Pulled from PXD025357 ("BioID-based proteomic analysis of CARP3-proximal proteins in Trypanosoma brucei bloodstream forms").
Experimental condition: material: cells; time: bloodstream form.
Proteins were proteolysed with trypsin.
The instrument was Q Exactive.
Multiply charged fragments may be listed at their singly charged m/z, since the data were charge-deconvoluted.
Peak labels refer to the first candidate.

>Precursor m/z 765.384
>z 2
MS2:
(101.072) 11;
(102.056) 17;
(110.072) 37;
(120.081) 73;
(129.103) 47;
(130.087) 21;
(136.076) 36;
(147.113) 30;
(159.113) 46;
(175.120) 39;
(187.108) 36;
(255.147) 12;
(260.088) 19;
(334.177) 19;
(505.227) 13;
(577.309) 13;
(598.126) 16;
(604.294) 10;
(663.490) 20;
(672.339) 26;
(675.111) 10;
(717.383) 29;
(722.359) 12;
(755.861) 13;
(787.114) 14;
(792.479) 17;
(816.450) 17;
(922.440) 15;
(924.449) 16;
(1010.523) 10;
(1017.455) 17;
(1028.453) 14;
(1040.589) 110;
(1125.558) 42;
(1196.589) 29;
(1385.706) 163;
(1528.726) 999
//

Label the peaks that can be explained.
y1 +K at 147.113 | y4 +DNE at 505.227 | y5 +V at 604.294 | y6 +L at 717.383 | y7 +V at 816.450 | y9 +GH at 1010.523 | y10 +N[Deamidated] at 1125.558 | y11 +A at 1196.589 | y12++ +F at 672.339 | b2 +SV at 187.108 | b3 +F at 334.177 | y1-H2O at 129.103 | y1-NH3 at 130.087 | a2 at 159.113 | imm E at 102.056 | imm H at 110.072 | imm F at 120.081

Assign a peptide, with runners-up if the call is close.
SVFAN[Deamidated]GHVLVDNEK
Probability correct: 99%

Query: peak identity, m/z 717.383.
The peak at m/z 717.383 belongs to y6, i.e. the last 6 residues (LVDNEK), charge 1+.

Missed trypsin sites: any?
Missed sites: 0.

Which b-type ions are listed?
b2 and b3.